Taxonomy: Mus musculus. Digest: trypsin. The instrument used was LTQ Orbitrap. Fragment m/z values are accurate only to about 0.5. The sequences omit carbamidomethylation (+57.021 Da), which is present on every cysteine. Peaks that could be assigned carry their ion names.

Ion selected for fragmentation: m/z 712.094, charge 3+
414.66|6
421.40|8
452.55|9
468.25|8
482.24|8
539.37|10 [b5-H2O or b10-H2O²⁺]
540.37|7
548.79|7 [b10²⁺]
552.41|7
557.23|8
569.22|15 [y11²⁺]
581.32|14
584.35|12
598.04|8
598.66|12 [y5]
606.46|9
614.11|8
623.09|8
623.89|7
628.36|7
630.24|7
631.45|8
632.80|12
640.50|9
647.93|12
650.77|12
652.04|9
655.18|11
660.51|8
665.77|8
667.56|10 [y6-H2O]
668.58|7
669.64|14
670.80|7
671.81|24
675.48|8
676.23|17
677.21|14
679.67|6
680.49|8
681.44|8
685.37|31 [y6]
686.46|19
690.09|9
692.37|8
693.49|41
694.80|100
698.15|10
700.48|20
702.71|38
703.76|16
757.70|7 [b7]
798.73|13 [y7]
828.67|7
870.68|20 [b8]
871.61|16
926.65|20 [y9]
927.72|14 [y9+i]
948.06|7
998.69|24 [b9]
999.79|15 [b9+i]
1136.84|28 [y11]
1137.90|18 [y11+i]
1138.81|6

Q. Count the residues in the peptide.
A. It contains 20 residues.

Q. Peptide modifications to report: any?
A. Modifications to report: none.

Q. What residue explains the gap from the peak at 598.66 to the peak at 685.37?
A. The observed gap, 86.71, agrees with the residue mass of serine (S), 87.03.

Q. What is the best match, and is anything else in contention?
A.
- RTPTTLSIKPLGAISPVLNR, probability 0.99

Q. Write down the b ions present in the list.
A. b7, b8, b9 and b10.

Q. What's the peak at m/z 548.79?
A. m/z 548.79 represents b10²⁺, namely the first 10 residues (RTPTTLSIKP), charge 2+.

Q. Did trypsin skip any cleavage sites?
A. Number missed: 1, directly after R1.